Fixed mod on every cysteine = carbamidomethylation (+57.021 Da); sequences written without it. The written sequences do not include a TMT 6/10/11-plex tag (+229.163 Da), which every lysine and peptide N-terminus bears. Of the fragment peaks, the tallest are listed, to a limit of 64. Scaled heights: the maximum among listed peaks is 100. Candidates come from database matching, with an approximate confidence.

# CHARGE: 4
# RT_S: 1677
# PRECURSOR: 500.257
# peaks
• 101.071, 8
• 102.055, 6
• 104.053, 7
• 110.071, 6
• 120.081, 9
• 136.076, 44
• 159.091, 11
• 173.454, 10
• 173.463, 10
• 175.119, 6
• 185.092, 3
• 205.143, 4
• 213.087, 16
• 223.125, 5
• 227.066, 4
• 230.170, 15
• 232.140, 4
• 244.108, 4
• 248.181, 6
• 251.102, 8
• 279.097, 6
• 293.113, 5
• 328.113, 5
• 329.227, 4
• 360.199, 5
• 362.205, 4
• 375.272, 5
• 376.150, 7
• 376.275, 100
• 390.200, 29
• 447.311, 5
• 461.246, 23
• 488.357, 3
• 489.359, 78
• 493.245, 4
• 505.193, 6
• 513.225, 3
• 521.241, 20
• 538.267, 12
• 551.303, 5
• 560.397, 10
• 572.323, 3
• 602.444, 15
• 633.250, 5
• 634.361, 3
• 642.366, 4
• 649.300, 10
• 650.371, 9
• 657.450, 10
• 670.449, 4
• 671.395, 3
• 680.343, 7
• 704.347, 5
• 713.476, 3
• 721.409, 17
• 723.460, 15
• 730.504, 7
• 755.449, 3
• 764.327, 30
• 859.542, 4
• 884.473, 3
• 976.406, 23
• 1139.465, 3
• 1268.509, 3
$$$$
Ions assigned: 376.275 -> y1, 489.359 -> y2, 602.444 -> y3, 730.504 -> y4, 859.542 -> y5, 390.200 -> b1, 521.241 -> b2, 649.300 -> b3, 764.327 -> b4, 976.406 -> b6, 1139.465 -> b7, 1268.509 -> b8, 713.476 -> y4-NH3, 362.205 -> a1, 493.245 -> a2, 185.092 -> internal DP-CO, 213.087 -> internal DP, 251.102 -> internal DY-CO, 279.097 -> internal DY, 293.113 -> internal YE, 328.113 -> internal DPD, 376.150 -> internal PDY, 505.193 -> internal PDYE, 633.250 -> internal PDYEQ, 101.071 -> immonium Q, 102.055 -> immonium E, 104.053 -> immonium M, 136.076 -> immonium Y, 230.170 -> cleaved tag
Top hit: CMQDPDYEQLLK [99%]
Modifications: only the fixed ones
Formula: C81[13C]8H142N18[15N]2O27S2
Explained intensity: 67%
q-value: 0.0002
Protein match: L-amino-acid oxidase (IL4I1, Q96RQ9)
Residues the ladder does not order: P5-D6

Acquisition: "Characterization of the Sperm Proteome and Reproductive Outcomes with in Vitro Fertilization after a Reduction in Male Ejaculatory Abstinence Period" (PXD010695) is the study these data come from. Taxonomy: Homo sapiens. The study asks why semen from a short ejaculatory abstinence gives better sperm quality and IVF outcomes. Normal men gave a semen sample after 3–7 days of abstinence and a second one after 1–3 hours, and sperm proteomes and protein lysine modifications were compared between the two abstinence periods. Sample conditions: material: sperm from semen; clinical group: normal. Digestion: trypsin. These are HCD spectra acquired on Orbitrap Fusion.